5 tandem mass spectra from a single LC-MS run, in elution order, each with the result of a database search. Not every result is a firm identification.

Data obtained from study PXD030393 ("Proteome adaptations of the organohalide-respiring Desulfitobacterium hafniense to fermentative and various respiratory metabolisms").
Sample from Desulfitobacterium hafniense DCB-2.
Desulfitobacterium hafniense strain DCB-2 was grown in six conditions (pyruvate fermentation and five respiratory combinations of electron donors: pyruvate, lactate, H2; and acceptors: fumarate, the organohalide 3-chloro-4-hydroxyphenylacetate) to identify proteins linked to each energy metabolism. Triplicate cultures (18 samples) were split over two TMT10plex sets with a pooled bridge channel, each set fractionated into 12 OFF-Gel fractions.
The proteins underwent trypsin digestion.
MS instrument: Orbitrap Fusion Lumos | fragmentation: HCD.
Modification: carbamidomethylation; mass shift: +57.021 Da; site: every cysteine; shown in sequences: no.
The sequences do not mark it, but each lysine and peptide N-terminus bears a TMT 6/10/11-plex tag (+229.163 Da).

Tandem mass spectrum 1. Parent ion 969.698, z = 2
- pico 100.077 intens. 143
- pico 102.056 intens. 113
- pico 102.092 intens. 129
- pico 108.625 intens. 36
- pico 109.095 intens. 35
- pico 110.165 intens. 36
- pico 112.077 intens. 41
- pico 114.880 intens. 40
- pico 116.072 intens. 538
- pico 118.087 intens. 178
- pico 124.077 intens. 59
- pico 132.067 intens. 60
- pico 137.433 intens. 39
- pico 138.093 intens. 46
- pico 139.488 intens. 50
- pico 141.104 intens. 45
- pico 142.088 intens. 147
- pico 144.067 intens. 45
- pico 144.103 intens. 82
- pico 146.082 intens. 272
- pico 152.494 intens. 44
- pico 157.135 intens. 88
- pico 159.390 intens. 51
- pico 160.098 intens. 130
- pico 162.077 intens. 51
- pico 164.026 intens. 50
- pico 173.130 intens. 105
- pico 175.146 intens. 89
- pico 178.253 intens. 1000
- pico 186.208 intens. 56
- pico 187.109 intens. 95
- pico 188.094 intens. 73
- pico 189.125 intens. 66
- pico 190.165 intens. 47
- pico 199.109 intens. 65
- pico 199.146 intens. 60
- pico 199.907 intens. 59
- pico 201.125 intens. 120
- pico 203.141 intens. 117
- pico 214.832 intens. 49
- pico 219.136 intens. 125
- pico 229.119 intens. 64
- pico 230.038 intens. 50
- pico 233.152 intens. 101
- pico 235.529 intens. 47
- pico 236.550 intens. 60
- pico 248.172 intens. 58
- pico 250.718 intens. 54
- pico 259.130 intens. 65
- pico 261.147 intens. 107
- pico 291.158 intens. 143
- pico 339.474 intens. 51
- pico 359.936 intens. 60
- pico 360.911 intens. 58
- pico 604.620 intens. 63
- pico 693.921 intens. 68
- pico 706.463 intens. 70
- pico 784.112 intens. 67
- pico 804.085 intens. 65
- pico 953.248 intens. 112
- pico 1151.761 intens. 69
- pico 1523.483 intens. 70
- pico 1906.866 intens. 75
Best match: unidentified
Observed mass: 1937.381 Da

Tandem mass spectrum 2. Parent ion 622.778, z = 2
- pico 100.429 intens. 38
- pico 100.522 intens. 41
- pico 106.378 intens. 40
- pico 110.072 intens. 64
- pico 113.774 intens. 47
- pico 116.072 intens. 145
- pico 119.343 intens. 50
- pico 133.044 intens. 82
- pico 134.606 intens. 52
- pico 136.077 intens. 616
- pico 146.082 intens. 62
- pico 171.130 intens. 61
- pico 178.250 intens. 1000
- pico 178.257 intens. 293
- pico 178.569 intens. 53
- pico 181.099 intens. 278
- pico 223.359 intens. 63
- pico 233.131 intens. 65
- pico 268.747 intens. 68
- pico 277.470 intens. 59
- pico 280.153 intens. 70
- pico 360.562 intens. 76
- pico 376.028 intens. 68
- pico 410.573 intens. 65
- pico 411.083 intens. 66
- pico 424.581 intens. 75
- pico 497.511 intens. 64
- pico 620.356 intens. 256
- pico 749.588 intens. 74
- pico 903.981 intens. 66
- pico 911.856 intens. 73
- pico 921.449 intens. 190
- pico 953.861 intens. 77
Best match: not identified
Observed mass: 1243.541 Da

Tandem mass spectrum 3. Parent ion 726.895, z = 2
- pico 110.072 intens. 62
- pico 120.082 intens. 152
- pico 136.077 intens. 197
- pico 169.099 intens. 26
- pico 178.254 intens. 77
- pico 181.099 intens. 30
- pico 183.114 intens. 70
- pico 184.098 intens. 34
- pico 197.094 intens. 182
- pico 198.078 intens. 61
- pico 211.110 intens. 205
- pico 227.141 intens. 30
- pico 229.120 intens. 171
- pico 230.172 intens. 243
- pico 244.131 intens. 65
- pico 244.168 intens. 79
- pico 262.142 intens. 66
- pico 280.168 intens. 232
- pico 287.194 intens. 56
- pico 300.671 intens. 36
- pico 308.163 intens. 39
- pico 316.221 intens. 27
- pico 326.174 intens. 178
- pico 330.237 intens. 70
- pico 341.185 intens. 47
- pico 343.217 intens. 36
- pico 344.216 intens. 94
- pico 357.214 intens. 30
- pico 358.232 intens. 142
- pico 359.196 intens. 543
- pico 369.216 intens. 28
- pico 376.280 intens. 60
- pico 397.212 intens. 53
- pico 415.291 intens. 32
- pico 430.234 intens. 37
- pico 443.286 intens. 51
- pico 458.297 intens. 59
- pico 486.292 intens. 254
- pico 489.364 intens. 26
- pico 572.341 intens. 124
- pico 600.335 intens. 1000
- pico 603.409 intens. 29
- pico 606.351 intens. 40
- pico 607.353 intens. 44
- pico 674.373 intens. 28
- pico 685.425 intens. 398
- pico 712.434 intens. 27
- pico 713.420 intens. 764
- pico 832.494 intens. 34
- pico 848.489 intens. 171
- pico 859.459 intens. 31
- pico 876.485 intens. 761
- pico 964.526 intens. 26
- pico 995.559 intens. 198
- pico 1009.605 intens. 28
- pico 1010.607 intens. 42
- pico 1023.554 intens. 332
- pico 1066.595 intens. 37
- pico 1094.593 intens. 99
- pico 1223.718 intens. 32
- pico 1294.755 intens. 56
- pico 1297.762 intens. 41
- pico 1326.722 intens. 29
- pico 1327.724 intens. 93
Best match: no peptide assigned
Observed mass: 1451.775 Da

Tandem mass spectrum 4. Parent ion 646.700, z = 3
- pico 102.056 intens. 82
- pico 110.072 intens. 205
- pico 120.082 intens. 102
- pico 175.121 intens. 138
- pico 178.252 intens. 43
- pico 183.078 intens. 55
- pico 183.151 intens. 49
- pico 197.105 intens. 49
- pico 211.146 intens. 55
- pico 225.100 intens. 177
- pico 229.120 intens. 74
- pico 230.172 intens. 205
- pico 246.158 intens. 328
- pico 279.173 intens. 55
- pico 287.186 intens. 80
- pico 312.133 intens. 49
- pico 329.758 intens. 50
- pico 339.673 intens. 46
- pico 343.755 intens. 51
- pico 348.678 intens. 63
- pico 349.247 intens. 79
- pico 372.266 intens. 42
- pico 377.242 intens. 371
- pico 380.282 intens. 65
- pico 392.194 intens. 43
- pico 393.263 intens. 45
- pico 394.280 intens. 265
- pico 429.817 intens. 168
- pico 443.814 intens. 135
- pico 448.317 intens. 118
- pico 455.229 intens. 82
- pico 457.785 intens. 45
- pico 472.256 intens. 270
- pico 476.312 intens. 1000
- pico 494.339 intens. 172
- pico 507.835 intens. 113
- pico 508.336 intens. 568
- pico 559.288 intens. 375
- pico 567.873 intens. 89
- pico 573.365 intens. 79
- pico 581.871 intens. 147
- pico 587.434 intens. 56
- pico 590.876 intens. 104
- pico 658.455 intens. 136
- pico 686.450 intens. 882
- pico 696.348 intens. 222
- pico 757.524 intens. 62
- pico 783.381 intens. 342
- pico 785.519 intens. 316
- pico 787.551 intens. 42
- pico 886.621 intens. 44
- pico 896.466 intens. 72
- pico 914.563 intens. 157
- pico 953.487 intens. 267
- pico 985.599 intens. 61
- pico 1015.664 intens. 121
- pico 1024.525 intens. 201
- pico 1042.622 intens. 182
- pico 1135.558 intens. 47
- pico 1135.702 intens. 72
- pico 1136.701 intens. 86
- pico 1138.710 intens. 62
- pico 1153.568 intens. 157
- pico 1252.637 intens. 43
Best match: KLSSIMEDNRMR [weak]
Observed mass: 1937.078 Da
Fragment ions:
- pico 102.056 intens. 82 imm E
- pico 110.072 intens. 205 n/a
- pico 120.082 intens. 102 n/a
- pico 175.121 intens. 138 y1
- pico 178.252 intens. 43 n/a
- pico 183.078 intens. 55 n/a
- pico 183.151 intens. 49 n/a
- pico 197.105 intens. 49 n/a
- pico 211.146 intens. 55 n/a
- pico 225.100 intens. 177 n/a
- pico 229.120 intens. 74 n/a
- pico 230.172 intens. 205 whole tag
- pico 246.158 intens. 328 n/a
- pico 279.173 intens. 55 n/a
- pico 287.186 intens. 80 n/a
- pico 312.133 intens. 49 n/a
- pico 329.758 intens. 50 n/a
- pico 339.673 intens. 46 n/a
- pico 343.755 intens. 51 n/a
- pico 348.678 intens. 63 n/a
- pico 349.247 intens. 79 n/a
- pico 372.266 intens. 42 n/a
- pico 377.242 intens. 371 n/a
- pico 380.282 intens. 65 n/a
- pico 392.194 intens. 43 n/a
- pico 393.263 intens. 45 n/a
- pico 394.280 intens. 265 b3^2
- pico 429.817 intens. 168 n/a
- pico 443.814 intens. 135 n/a
- pico 448.317 intens. 118 n/a
- pico 455.229 intens. 82 n/a
- pico 457.785 intens. 45 n/a
- pico 472.256 intens. 270 n/a
- pico 476.312 intens. 1000 n/a
- pico 494.339 intens. 172 b5^2
- pico 507.835 intens. 113 n/a
- pico 508.336 intens. 568 n/a
- pico 559.288 intens. 375 n/a
- pico 567.873 intens. 89 n/a
- pico 573.365 intens. 79 n/a
- pico 581.871 intens. 147 n/a
- pico 587.434 intens. 56 b1
- pico 590.876 intens. 104 n/a
- pico 658.455 intens. 136 n/a
- pico 686.450 intens. 882 n/a
- pico 696.348 intens. 222 n/a
- pico 757.524 intens. 62 n/a
- pico 783.381 intens. 342 n/a
- pico 785.519 intens. 316 n/a
- pico 787.551 intens. 42 b3
- pico 886.621 intens. 44 n/a
- pico 896.466 intens. 72 n/a
- pico 914.563 intens. 157 n/a
- pico 953.487 intens. 267 n/a
- pico 985.599 intens. 61 n/a
- pico 1015.664 intens. 121 n/a
- pico 1024.525 intens. 201 n/a
- pico 1042.622 intens. 182 n/a
- pico 1135.558 intens. 47 n/a
- pico 1135.702 intens. 72 n/a
- pico 1136.701 intens. 86 n/a
- pico 1138.710 intens. 62 n/a
- pico 1153.568 intens. 157 n/a
- pico 1252.637 intens. 43 n/a

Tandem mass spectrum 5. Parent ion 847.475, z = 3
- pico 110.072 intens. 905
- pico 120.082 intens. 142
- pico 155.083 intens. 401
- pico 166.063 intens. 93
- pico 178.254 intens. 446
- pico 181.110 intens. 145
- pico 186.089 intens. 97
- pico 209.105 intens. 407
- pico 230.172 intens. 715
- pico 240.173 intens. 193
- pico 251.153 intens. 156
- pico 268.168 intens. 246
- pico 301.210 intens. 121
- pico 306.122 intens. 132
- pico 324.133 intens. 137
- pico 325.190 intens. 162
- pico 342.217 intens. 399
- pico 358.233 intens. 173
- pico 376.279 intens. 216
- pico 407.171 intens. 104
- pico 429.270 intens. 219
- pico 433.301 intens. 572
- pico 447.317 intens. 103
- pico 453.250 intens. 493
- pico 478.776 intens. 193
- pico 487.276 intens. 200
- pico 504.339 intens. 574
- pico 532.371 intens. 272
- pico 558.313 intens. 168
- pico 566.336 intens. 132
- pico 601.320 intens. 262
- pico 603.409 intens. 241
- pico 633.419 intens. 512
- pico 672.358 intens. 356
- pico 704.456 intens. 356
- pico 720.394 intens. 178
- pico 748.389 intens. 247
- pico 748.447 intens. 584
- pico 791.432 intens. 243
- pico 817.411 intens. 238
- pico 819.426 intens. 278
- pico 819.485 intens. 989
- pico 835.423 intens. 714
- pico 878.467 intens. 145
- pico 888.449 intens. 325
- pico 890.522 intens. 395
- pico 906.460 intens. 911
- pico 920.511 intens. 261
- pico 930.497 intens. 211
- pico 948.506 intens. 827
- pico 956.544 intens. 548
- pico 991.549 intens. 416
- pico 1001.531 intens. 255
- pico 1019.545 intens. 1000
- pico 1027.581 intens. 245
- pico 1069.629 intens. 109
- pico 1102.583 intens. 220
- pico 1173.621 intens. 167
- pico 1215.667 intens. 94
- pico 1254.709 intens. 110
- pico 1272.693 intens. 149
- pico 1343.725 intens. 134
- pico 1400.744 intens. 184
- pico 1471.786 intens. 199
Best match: no confident match
Observed mass: 2539.403 Da